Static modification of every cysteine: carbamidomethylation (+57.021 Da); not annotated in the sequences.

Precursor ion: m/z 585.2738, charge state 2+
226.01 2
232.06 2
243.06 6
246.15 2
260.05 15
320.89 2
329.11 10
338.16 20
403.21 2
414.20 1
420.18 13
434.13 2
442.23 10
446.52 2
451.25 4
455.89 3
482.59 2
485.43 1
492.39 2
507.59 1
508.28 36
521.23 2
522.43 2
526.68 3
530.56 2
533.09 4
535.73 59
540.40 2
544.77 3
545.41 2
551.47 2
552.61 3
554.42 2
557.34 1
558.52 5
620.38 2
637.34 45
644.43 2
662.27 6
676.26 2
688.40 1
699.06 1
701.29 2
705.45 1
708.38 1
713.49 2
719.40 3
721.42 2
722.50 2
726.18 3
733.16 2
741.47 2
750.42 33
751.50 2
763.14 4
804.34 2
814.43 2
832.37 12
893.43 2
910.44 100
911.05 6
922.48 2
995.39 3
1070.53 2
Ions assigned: 338.16 [y2], 451.25 [y3], 508.28 [y4], 637.34 [y5], 750.42 [y6], 910.44 [y7], 455.89 [y7(2+)], 1070.53 [y8], 535.73 [y8(2+)], 260.05 [b2], 420.18 [b3], 533.09 [b4], 662.27 [b5], 719.40 [b6], 832.37 [b7], 995.39 [b8], 893.43 [y7-NH3], 243.06 [b2-NH3], 232.06 [a2], 804.34 [a7], 751.50 [y6+i]
Peptide: VCCIEGIYR
Confidence: very strong, 99%
Calculated mass: 1168.5369 Da
Error: -3.3 ppm
Share of listed intensity explained: 78%
Bond coverage: 8 of 8
From protein: Voltage-dependent calcium channel gamma-4 subunit (Cacng4, Q9JJV4)
Neutral mass: 1168.533 Da
Order not shown by the fragments: none

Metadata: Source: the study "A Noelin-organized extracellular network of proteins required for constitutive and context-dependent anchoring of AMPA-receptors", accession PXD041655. The study's record names Mus musculus and Rattus norvegicus. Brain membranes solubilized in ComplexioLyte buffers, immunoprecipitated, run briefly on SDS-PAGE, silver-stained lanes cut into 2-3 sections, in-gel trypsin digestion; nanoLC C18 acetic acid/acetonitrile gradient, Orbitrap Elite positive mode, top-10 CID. Conditions of this sample: method: Orbitrap Elite, nanoLC-MS/MS, CID top-10, positive; genotype: wild type; treatment: affinity purification with anti-GluA1-4 antibody mix. Protein cleavage by trypsin. Method used for fragmentation: CID. Expect fragment mass errors of up to 0.5 m/z.